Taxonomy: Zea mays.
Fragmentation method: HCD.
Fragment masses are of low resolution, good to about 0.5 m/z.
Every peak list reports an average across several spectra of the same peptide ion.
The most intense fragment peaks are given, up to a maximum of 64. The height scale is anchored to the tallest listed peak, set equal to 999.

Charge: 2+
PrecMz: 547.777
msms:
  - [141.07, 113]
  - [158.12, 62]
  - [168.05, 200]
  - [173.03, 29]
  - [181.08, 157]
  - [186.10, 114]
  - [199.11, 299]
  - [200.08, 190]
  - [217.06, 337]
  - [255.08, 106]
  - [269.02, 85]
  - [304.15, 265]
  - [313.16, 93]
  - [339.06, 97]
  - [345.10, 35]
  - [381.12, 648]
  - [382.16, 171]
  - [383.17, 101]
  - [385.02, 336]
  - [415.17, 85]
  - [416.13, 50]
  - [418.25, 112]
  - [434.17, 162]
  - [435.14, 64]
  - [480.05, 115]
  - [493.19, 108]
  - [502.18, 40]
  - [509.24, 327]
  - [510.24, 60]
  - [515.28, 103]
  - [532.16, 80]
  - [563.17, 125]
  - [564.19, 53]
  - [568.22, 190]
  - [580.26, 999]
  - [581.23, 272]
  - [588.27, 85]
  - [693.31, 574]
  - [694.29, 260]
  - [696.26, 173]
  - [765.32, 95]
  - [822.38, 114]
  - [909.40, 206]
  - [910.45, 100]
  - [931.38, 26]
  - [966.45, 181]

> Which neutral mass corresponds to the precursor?
1093.539 Da, which is the difference m/z − 1.00728 multiplied by 2.

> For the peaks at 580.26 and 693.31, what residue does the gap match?
The residue matching the gap of 113.05 is leucine or isoleucine (L/I), residue mass 113.08.

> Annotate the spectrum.
| m/z | ion |
|---|---|
| 580.26 | y5 |
| 381.12 | y3 |
| 693.31 | y6 |
| 385.02 | b4-NH3 |
| 509.24 | y4 |
| 581.23 | y5 isotope |
| 694.29 | y6 isotope |
| 909.40 | y8 |
| 168.05 | b2-H2O |
| 568.22 | b6-H2O |
| 966.45 | y9 |
| 696.26 | b7-H2O |
| 382.16 | y3 isotope |
| 822.38 | y7 |
| 186.10 | b2 |
| 255.08 | b3-H2O |
| 515.28 | b5 |
| 910.45 | y8 isotope |
| 158.12 | a2 |
| 510.24 | y4 isotope |
| 931.38 | b9-NH3 |

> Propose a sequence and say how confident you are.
{"QGSELAQSFK": "99%"}

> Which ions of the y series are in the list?
y3, y4, y5, y6, y7, y8 and y9.

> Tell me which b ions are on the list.
b2 and b5.

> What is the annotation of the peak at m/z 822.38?
That peak, m/z 822.38, is y7: the last 7 residues (ELAQSFK), charge 1+.

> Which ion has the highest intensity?
Peak at m/z 580.26, assigned y5: the last 5 residues (AQSFK), charge 1+.